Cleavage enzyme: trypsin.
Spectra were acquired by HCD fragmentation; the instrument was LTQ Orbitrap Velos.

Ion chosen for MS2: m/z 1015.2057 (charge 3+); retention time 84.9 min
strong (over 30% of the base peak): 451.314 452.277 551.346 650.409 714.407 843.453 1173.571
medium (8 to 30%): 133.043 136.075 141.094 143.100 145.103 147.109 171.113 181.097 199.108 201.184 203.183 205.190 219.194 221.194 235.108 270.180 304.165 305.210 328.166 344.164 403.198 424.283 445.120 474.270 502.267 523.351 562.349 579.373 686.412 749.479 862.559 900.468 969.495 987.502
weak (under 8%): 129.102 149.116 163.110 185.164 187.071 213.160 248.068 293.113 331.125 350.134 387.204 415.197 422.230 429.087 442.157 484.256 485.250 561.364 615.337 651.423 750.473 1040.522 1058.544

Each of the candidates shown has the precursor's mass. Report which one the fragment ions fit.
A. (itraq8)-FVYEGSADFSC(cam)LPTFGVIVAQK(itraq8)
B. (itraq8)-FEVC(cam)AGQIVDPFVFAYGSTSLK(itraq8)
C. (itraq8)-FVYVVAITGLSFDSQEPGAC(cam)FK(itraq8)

Answer: A
Matched ions (b and y): 13 for A, 3 for B and 4 for C.

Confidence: very high
Annotated peaks: 451.31 -> y1, 579.37 -> y2, 650.41 -> y3, 749.48 -> y4, 862.56 -> y5, 452.28 -> b1, 551.35 -> b2, 714.41 -> b3, 843.45 -> b4, 900.47 -> b5, 987.50 -> b6, 1058.54 -> b7, 1173.57 -> b8, 561.36 -> y2-H2O, 562.35 -> y2-NH3, 969.50 -> b6-H2O, 1040.52 -> b7-H2O, 424.28 -> a1, 523.35 -> a2, 686.41 -> a3, 171.11 -> internal-VA, 181.10 -> internal-PT-H2O, 185.16 -> internal-VI-CO, 187.07 -> internal-EG, 199.11 -> internal-PT, 213.16 -> internal-VI, 235.11 -> internal-FS, 248.07 -> internal-SC(cam), 270.18 -> internal-GVI, 293.11 -> internal-YE, 304.17 -> internal-FGV, 331.13 -> internal-GSAD, 350.13 -> internal-YEG, 403.20 -> internal-PTFG, 502.27 -> internal-PTFGV, 615.34 -> internal-PTFGVI, 133.04 -> C(cam) immonium, 136.08 -> Y immonium, 305.21 -> whole tag, 651.42 -> y3 isotope, 750.47 -> y4 isotope